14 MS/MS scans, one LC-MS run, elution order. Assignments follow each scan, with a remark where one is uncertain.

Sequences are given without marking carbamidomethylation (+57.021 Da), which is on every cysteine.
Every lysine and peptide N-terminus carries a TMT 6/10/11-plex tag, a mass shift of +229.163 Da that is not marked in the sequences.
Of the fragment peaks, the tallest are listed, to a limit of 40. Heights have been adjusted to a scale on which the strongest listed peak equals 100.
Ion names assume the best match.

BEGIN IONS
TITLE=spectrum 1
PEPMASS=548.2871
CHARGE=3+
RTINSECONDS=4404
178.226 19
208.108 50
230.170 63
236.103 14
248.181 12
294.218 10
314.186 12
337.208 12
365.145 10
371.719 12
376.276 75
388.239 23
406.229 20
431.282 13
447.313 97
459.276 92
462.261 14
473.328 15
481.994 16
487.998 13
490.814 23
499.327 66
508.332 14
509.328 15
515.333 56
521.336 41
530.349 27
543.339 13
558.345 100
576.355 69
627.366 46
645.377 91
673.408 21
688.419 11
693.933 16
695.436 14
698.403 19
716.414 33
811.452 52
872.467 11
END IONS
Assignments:
230.170: intact tag
337.208: y_4^2+
371.719: y_5-H3PO4^2+
376.276: y_1
388.239: b_2
431.282: a_3
447.313: y_2
459.276: b_3
530.349: a_4
558.345: b_4
576.355: y_3
627.366: b_5-H2O
645.377: b_5
673.408: y_4
688.419: a_6
698.403: b_6-H2O
716.414: b_6
872.467: b_8-H3PO4
Top candidate: SAAVSASS[Phospho]PEAK (0.90) or SAAVSAS[Phospho]SPEAK (0.10)
Same sequence; the site is what is uncertain.
Elemental formula: C61[13C]8H118N15[15N]2O26P | Calculated mass: 1641.8381 Da | Source protein: DNA mismatch repair protein Msh6 (Msh6, P54276) | Observed mass: 1641.839 Da

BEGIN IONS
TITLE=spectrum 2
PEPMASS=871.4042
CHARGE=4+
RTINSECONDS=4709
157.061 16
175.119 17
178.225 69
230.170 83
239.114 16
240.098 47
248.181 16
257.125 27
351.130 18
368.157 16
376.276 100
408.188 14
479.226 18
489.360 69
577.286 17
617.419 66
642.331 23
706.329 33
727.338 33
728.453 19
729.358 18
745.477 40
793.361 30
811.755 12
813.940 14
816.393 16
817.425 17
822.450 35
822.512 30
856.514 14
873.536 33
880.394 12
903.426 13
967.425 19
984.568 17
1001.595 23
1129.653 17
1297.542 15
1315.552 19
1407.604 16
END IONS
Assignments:
230.170: intact tag
257.125: int(QQ)
376.276: y_1
489.360: y_2
577.286: b_3
617.419: y_3
642.331: b_4-CH4SO
706.329: b_4
727.338: y_25^4+
728.453: y_4-NH3
729.358: b_5-CH4SO
745.477: y_4
793.361: b_5
813.940: y_12-H2O^2+
816.393: b_6-CH4SO
856.514: y_5-NH3
873.536: y_5
880.394: b_6
903.426: b_7-CH4SO
967.425: b_7
984.568: y_6-NH3
1001.595: y_6
1129.653: y_7
1297.542: b_11-H2O
1315.552: b_11
Top candidate: M[Oxidation]AEESSSSSSSSS[Phospho]PTAATSQQQQQQQLK (0.50) or M[Oxidation]AEESSSSSSSSSPTAATS[Phospho]QQQQQQQLK (0.10) or M[Oxidation]AEESSSSSSSSSPTAAT[Phospho]SQQQQQQQLK (0.10) or something unlisted (0.30)
Same sequence; the site is what is uncertain.
Observed mass: 3481.588 Da

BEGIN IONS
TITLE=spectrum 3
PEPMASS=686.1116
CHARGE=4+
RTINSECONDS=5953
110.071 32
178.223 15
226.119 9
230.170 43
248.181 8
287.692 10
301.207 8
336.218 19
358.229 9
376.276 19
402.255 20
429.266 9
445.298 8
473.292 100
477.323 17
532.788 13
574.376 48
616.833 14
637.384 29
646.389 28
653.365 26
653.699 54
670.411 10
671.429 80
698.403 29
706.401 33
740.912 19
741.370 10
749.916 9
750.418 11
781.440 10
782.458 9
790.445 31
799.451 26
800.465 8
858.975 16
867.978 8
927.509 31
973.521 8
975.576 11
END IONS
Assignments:
110.071: imm. H
226.119: int(PQ)
230.170: intact tag
287.692: y_3^2+
301.207: b_1
336.218: y_4^2+
376.276: y_1
402.255: b_2
445.298: a_3
473.292: b_3
477.323: y_2
532.788: b_8^2+
574.376: y_3
616.833: b_10-H3PO4^2+
670.411: a_5
671.429: y_4
698.403: b_5
706.401: y_10^2+
740.912: y_11-H3PO4^2+
741.370: int(PMRQVE)
781.440: b_6-H2O
782.458: y_5-H2O
790.445: y_12-H3PO4^2+
799.451: b_6
800.465: y_5
858.975: y_13-H3PO4^2+
927.509: b_7
973.521: y_15-H3PO4^2+
Top candidate: ATAPQTQHVS[Phospho]PMRQVEPPTK (0.99)
Elemental formula: C110[13C]8H196N31[15N]2O37PS | Calculated mass: 2740.4137 Da | Source protein: Elongation factor 1-delta (Eef1d, P57776) | Observed mass: 2740.417 Da

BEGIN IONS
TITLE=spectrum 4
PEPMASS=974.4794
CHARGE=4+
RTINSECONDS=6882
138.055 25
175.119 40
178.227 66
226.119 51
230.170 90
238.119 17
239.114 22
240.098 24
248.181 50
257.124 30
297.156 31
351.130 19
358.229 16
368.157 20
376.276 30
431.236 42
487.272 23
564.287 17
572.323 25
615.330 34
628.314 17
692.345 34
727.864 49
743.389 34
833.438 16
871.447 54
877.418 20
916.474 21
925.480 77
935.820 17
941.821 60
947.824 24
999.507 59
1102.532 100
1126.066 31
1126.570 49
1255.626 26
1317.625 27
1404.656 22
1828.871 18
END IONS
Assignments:
175.119: y_1
230.170: intact tag
297.156: int(APQ)
358.229: b_1
431.236: y_3
487.272: b_2
615.330: b_3
743.389: b_4
871.447: b_5
877.418: y_7
999.507: b_6
1102.532: y_9
1255.626: b_8
1317.625: y_11
1404.656: y_12
1828.871: y_16
Top candidate: QEQQQQQQQAAAVAAASAPQAQSSQPQSMLDQQR (0.90)
Elemental formula: C155[13C]4H261N52[15N]O59S | Calculated mass: 3893.8877 Da | Source protein: Bromodomain-containing protein 4 (Brd4, Q9ESU6) | Observed mass: 3893.888 Da

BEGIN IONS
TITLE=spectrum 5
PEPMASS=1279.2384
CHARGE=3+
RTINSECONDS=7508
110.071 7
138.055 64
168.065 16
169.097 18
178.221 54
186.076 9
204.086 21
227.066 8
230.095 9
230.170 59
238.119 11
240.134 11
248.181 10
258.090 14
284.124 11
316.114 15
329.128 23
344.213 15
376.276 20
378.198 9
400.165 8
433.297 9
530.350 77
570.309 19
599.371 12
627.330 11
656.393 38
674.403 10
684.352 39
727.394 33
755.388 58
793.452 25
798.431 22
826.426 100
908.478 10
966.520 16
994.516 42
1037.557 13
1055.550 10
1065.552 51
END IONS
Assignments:
110.071: imm. H
169.097: int(AP)
230.095: int(PC-CO)
230.170: intact tag
240.134: int(AAP)
258.090: int(PC)
284.124: int(GPE)
329.128: int(APC)
344.213: b_2
376.276: y_1
400.165: int(FDH)
433.297: y_2
530.350: y_3
570.309: b_4
599.371: y_4-H3PO4
627.330: b_5
656.393: y_5-H3PO4
684.352: b_6
727.394: a_7
755.388: b_7
793.452: y_6-H3PO4
798.431: a_8
826.426: b_8
908.478: y_7-H3PO4
966.520: a_10
994.516: b_10
1037.557: a_11
1055.550: y_8-H3PO4
1065.552: b_11
Top candidate: GGPEGGAAPAAPCAAGSGPADTEM[Oxidation]EEVFDHGS[Phospho]PGK (0.90)
Elemental formula: C152[13C]8H246N41[15N]2O60PS2 | Calculated mass: 3834.6908 Da | Source protein: SWI/SNF-related matrix-associated actin-dependent regulator of chromatin subfamily A member 5 (Smarca5, Q91ZW3) | Observed mass: 3834.693 Da

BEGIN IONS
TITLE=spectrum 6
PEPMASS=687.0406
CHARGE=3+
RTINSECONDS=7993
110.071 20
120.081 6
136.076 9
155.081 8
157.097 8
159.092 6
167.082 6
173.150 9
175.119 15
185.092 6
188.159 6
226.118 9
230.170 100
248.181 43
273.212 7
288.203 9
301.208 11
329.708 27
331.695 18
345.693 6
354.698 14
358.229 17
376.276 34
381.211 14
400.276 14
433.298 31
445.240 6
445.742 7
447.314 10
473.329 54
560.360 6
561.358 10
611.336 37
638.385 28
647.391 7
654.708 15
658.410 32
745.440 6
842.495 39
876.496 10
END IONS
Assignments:
230.170: intact tag
329.708: y_4^2+
358.229: b_2
376.276: y_1
433.298: y_2
561.358: y_3
611.336: b_5-H3PO4
658.410: y_4
745.440: y_5
842.495: y_6
Top candidate: GAPSS[Phospho]PAAGVLPSPQGK (0.70) or GAPS[Phospho]SPAAGVLPSPQGK (0.25)
Same sequence; the site is what is uncertain.
Source protein: Nucleoporin NUP188 (Nup188, Q6ZQH8) | Observed mass: 2058.100 Da

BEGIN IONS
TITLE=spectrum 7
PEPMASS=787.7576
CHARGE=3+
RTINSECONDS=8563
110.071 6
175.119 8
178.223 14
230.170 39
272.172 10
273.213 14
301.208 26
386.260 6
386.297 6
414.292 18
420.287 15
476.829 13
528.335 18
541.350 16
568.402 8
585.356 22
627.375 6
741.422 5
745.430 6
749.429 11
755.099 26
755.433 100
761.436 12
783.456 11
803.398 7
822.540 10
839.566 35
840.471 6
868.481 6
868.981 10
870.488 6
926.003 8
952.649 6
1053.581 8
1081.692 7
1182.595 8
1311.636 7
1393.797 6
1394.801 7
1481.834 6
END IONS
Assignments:
175.119: y_1
230.170: intact tag
272.172: y_2
273.213: a_1
301.208: b_1
386.297: a_2
414.292: b_2
420.287: y_5^2+
476.829: y_6^2+
528.335: b_3
541.350: y_7^2+
568.402: int(IPK)
585.356: b_4
627.375: y_9^2+
755.099: precursor-H3PO4^3+
783.456: b_6
822.540: y_5-NH3
839.566: y_5
868.481: y_15-H3PO4^2+
868.981: y_15-H3PO4^2+ 13C
870.488: b_7
952.649: y_6
1081.692: y_7
1182.595: b_11-H3PO4
1311.636: b_12-H3PO4
1393.797: y_11-H3PO4
1394.801: y_11-H3PO4 13C
Top candidate: AINGPTSAS[Phospho]GDEIPKLPR (0.95)
Elemental formula: C94[13C]8H172N25[15N]2O34P | Calculated mass: 2360.2507 Da | Source protein: RNA-binding protein FXR1 (Fxr1, Q61584) | Observed mass: 2360.251 Da

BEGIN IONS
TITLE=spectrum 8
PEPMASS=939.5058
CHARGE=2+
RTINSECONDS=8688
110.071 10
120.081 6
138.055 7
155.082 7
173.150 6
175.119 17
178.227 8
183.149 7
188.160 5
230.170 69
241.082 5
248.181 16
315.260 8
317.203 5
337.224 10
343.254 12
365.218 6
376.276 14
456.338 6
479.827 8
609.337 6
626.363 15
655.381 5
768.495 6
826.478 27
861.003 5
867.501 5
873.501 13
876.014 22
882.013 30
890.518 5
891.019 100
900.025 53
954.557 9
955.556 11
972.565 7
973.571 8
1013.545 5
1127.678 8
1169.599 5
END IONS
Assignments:
175.119: y_1
230.170: intact tag
315.260: a_1
343.254: b_1
456.338: b_2
609.337: y_6-NH3
626.363: y_6
768.495: b_5-H3PO4
826.478: y_8
890.518: precursor-H3PO4^2+
954.557: b_7-H3PO4
955.556: b_7-H3PO4 13C
Top candidate: LLRSS[Phospho]ADSLPGPISR (0.50) or LLRS[Phospho]SADSLPGPISR (0.35) or something unlisted (0.15)
Same sequence; the site is what is uncertain.
Source protein: Nuclear receptor coactivator 5 (Ncoa5, Q91W39) | Observed mass: 1876.997 Da

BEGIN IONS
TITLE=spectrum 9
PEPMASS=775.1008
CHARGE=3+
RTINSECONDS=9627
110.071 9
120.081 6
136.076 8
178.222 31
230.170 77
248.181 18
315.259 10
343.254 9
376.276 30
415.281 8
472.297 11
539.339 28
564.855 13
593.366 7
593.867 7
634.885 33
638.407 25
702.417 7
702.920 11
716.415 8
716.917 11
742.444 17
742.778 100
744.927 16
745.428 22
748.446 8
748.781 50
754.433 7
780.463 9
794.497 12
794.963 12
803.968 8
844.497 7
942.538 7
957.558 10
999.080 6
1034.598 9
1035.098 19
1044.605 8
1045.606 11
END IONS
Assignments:
136.076: imm. Y
230.170: intact tag
315.259: a_1
343.254: b_1
376.276: y_1
415.281: b_3^2+
472.297: b_2
539.339: y_2
564.855: b_6^2+
593.366: b_7^2+
593.867: b_7^2+ 13C
634.885: b_8-H3PO4^2+
638.407: y_3
716.415: b_9-H3PO4^2+
716.917: b_9-H3PO4^2+ 13C
742.444: precursor-H3PO4^3+
744.927: b_10-H3PO4^2+
745.428: b_10-H3PO4^2+ 13C
794.497: y_5
957.558: y_6
Top candidate: IEKIGEGT[Phospho]YGVVYK (0.99)
Elemental formula: C96[13C]12H175N19[15N]3O31P | Calculated mass: 2322.2845 Da | Source protein: Cyclin-dependent kinase 1 (Cdk1, P11440) | Observed mass: 2322.281 Da

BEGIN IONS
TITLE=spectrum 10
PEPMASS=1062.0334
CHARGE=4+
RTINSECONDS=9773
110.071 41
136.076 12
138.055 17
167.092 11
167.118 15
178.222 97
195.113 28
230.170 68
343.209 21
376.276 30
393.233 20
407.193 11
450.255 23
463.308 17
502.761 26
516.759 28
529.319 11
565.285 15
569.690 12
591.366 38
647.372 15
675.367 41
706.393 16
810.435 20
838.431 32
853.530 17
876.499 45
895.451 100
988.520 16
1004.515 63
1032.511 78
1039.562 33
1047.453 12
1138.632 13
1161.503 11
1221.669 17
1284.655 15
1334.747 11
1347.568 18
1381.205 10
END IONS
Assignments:
110.071: imm. H
136.076: imm. Y
167.118: int(PP-CO)
195.113: int(PP)
230.170: intact tag
376.276: y_1
393.233: b_1
407.193: int(PPPD)
450.255: b_2
463.308: y_2
516.759: b_7^2+
565.285: b_8^2+
591.366: y_3
647.372: a_4
675.367: b_4
706.393: y_4
810.435: a_5
838.431: b_5
876.499: y_6
895.451: b_6
1004.515: a_7
1032.511: b_7
1039.562: y_7
1138.632: y_8
1221.669: y_9-CH4SO
1334.747: y_10-CH4SO
Top candidate: YGPQYGHPPPPPPPPDYGPHADSPVLM[Oxidation]VYGLDQSK (0.90)
Elemental formula: C191[13C]8H288N44[15N]2O55S | Calculated mass: 4244.1083 Da | Source protein: Heterogeneous nuclear ribonucleoprotein L (Hnrnpl, Q8R081) | Observed mass: 4244.104 Da

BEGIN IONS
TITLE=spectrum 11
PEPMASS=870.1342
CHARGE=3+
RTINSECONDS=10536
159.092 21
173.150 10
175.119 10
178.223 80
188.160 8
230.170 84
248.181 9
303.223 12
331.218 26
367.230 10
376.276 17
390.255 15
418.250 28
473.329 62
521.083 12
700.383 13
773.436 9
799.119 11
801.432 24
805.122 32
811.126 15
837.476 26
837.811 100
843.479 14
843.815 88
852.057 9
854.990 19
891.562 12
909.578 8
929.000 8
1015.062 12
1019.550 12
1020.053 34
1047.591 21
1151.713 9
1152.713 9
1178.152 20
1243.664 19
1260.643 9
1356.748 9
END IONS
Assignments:
159.092: imm. W
230.170: intact tag
303.223: a_1
331.218: b_1
376.276: y_1
390.255: a_2
418.250: b_2
473.329: y_2
700.383: b_6
773.436: a_7
801.432: b_7
837.476: precursor-H3PO4^3+
909.578: y_6-NH3
1019.550: b_19-H3PO4^2+
1151.713: y_9-H3PO4
1152.713: y_9-H3PO4 13C
1260.643: b_11
Top candidate: TSPAGGTWSSVVS[Phospho]GVPRLSPK (0.45) or TSPAGGTWSSVVSGVPRLS[Phospho]PK (0.40) or something unlisted (0.15)
Same sequence; the site is what is uncertain.
Source protein: Ataxin-2 (Atxn2, O70305) | Observed mass: 2607.381 Da

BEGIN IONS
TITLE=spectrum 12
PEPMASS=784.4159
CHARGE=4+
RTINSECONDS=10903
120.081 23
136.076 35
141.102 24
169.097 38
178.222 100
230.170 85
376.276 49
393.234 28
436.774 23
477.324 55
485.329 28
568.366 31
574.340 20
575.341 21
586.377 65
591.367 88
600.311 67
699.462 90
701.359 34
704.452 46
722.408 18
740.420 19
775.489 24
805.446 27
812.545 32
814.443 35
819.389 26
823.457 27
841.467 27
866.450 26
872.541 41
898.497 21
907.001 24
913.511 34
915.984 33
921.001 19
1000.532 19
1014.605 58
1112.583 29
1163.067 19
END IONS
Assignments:
120.081: imm. F
136.076: imm. Y
230.170: intact tag
376.276: y_1
393.234: b_1
436.774: y_6^2+
477.324: y_2
574.340: y_3-NH3
575.341: b_3-H2O
591.367: y_3
704.452: y_4
722.408: b_4-H2O
740.420: b_4
775.489: y_5
823.457: b_5-H2O
841.467: b_5
872.541: y_6
921.001: b_12^2+
Top candidate: YLSFTPPEKDGFPSGT[Phospho]PALNTK (0.60) or YLSFTPPEKDGFPS[Phospho]GTPALNTK (0.30) or something unlisted (0.10)
Same sequence; the site is what is uncertain.
Source protein: Serine/threonine-protein kinase PAK 2 (Pak2, Q8CIN4) | Observed mass: 3133.634 Da

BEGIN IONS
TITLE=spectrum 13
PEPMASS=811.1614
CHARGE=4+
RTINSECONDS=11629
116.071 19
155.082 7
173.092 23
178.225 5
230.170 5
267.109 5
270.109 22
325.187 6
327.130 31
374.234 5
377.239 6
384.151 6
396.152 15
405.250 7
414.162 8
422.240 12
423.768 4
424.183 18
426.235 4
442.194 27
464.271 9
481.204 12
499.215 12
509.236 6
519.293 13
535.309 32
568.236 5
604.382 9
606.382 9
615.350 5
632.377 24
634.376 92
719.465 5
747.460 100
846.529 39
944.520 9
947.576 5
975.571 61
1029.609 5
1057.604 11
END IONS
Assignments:
116.071: y_1
155.082: y_2-H2O
173.092: y_2
230.170: intact tag
270.109: y_3-H2O
325.187: int(PLN)
327.130: y_4-H2O
377.239: b_1
405.250: int(PPPL)
422.240: int(PPLN)
424.183: y_5-H2O
426.235: int(PSAGL)
442.194: y_5
464.271: b_2
481.204: y_6-H2O
499.215: y_6
519.293: int(PPPLN)
535.309: b_3
568.236: y_7-H2O
606.382: a_4
632.377: int(PPPLNL)
634.376: b_4
719.465: a_5
747.460: b_5
846.529: b_6
947.576: a_7
975.571: b_7
Top candidate: FSAVLVEPPPLNLPSAGLS[Phospho]SQELSGPGDGP (0.25) or FSAVLVEPPPLNLPSAGLSS[Phospho]QELSGPGDGP (0.25) or FSAVLVEPPPLNLPS[Phospho]AGLSSQELSGPGDGP (0.25) or FSAVLVEPPPLNLPSAGLSSQELS[Phospho]GPGDGP (0.15)
Same sequence; the site is what is uncertain.
Source protein: Transcription intermediary factor 1-beta (Trim28, Q62318) | Observed mass: 3240.616 Da

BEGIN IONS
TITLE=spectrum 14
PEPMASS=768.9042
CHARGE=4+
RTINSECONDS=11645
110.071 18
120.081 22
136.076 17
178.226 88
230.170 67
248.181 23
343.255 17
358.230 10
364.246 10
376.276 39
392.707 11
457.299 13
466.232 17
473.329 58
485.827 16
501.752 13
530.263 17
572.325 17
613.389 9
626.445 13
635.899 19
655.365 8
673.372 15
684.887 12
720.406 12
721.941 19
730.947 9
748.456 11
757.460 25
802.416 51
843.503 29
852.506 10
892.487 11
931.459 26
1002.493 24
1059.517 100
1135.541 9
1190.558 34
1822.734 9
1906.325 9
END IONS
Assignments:
230.170: intact tag
358.230: b_1
376.276: y_1
457.299: b_2
473.329: y_2
485.827: y_5-H3PO4^2+
572.325: b_3
613.389: y_4-H3PO4
635.899: y_8-H3PO4^2+
655.365: b_4-H2O
673.372: b_4
684.887: y_8^2+
720.406: y_9^2+
721.941: y_10-H3PO4^2+
757.460: y_11-H3PO4^2+
802.416: b_5
843.503: y_13-H3PO4^2+
892.487: y_13^2+
931.459: b_6
1002.493: b_7
1059.517: b_8
1190.558: b_9
Top candidate: QVDTEEAGMVTAATASNVKAS[Phospho]PK (0.99)
Elemental formula: C119[13C]12H222N30[15N]3O46PS | Calculated mass: 3071.5819 Da | Source protein: PC4 and SFRS1-interacting protein (Psip1, Q99JF8) | Observed mass: 3071.588 Da

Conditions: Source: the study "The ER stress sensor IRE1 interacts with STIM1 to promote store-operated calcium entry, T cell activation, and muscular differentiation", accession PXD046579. The material is from Mus musculus. Sample details: strain: mouse embryonic fibroblasts; material: cells; medium: 25 mM glucose medium; extract: Fe-NTA phosphopeptide enrichment; mixed genotypes: IRE1 knockout and IRE1 knockout with IRE1-HA re-expression. Protein digestion was performed with trypsin. How were the spectra acquired? On Orbitrap Fusion Lumos, using HCD.